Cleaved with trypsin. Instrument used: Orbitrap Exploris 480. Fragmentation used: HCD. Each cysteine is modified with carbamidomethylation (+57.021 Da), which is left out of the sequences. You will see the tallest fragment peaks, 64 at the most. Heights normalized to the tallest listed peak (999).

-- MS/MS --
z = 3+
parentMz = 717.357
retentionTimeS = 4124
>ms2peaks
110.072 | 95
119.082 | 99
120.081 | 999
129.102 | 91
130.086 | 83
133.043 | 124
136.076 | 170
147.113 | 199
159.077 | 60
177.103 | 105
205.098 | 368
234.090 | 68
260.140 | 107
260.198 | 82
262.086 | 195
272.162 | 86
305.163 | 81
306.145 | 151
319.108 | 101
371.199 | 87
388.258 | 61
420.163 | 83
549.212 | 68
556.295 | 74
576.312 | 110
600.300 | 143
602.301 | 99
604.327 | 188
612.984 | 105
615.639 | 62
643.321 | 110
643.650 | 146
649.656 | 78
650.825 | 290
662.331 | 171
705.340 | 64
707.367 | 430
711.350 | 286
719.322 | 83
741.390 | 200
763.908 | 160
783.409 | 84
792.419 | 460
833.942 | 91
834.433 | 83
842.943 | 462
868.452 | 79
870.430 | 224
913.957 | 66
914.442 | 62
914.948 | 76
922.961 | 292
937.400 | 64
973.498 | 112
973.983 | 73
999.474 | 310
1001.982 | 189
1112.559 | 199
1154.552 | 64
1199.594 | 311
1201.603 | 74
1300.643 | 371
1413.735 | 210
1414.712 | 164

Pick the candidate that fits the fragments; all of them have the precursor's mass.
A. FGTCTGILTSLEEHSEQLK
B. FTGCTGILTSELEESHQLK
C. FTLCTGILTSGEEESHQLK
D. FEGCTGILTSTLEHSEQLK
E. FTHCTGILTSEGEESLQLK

Candidate A, FGTCTGILTSLEEHSEQLK.

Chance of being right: 99%
Marked peaks: 147.113 is y1; 260.198 is y2; 388.258 is y3; 604.327 is y5; 741.390 is y6; 371.199 is y6(2+); 870.430 is y7; 999.474 is y8; 1112.559 is y9; 1199.594 is y10; 600.300 is y10(2+); 1300.643 is y11; 650.825 is y11(2+); 1413.735 is y12; 707.367 is y12(2+); 763.908 is y13(2+); 792.419 is y14(2+); 842.943 is y15(2+); 922.961 is y16(2+); 615.639 is y16(3+); 205.098 is b2; 306.145 is b3; 129.102 is y1-H2O; 130.086 is y1-NH3; 783.409 is y14-H2O(2+); 833.942 is y15-H2O(2+); 834.433 is y15-NH3(2+); 913.957 is y16-H2O(2+); 914.442 is y16-NH3(2+); 549.212 is b5-H2O; 719.322 is b7-H2O; 177.103 is a2; 711.350 is p-H2O(3+); 159.077 is int(GT); 234.090 is int(TC-CO); 262.086 is int(TC); 272.162 is int(TGI); 319.108 is int(GTC); 110.072 is Imm-H; 120.081 is Imm-F; 133.043 is Imm-C(cam); 914.948 is y16-NH3(2+) M+1